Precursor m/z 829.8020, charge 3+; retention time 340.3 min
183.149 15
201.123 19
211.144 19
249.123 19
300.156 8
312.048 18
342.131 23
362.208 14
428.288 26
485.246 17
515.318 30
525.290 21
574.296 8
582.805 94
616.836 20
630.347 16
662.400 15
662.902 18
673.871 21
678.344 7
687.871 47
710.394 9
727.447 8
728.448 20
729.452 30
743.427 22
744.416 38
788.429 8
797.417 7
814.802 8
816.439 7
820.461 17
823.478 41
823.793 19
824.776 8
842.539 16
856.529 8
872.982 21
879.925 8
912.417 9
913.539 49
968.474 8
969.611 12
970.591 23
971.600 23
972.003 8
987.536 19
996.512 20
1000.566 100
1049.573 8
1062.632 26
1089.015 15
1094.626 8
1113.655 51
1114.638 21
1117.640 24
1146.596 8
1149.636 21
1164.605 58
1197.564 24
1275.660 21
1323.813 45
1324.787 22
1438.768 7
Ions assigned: 428.288 = y4, 515.318 = y5, 630.347 = y6, 743.427 = y7, 913.539 = y9, 1000.566 = y10, 1113.655 = y11, 662.400 = y13^2, 485.246 = b4, 710.394 = b6, 823.478 = b7, 1049.573 = b9, 525.290 = b9^2, 1164.605 = b10, 582.805 = b10^2, 687.871 = b12^2, 744.416 = b13^2, 816.439 = b15^2, 872.982 = b16^2, 1146.596 = b10-H2O, 574.296 = b10-NH3^2, 823.793 = prec-H2O^3, 183.149 = internal-LP-CO, 201.123 = internal-LS, 211.144 = internal-LP, 342.131 = internal-PED, 662.902 = y13^2 iso1
Candidate sequences:
- AQERPKLPEDPLLSGLLDSPALK 99%
Calculated monoisotopic mass: 2486.3744 Da | Precursor mass error: +3.9 ppm | Explained intensity: 57% | Backbone bonds with an ion: 13 of 22 | Taxon: Homo sapiens | Order not fixed by the main ion series: A1-R4, P5-K6, P8-E9, P11-L12, P20-K23

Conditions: This sample is of Homo sapiens origin. Conditions of this sample: material: cell lysate tryptic digest; method: 1D RP UHPLC-MS/MS, 600 min gradient. Fragmentation | HCD.